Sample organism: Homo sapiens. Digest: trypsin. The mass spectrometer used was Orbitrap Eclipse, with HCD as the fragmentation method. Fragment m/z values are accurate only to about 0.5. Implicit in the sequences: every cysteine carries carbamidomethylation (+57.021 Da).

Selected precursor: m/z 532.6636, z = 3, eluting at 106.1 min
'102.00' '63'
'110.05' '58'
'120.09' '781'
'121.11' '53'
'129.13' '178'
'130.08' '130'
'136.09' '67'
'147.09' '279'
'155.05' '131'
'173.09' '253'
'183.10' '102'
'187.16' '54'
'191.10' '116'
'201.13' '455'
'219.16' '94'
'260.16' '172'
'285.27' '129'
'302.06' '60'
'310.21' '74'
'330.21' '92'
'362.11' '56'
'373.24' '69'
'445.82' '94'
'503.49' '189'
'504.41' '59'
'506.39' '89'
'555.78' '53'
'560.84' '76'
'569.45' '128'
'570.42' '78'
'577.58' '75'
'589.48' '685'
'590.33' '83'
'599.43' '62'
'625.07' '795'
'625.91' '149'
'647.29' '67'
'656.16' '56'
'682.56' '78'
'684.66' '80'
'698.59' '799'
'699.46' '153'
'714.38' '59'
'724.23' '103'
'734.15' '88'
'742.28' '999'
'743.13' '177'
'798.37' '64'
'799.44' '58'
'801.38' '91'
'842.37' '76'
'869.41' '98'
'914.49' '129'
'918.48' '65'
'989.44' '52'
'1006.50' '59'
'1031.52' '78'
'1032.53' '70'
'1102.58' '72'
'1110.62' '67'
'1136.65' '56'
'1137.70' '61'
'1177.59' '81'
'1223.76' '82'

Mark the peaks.
129.13 -> y1-H2O, 147.09 -> y1, 173.09 -> a2, 183.10 -> b2-H2O, 187.16 -> y3++, 201.13 -> b2, 260.16 -> y2, 285.27 -> y5++, 373.24 -> y3, 569.45 -> y5, 589.48 -> y10-H2O++, 682.56 -> y6, 698.59 -> y12++, 742.28 -> y13++, 914.49 -> b8, 1223.76 -> b11

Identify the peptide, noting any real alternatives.
1. LSSIRLEDLPVIIK [0.99]

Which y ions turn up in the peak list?
y1, y2, y3, y5, y6, y12 and y13.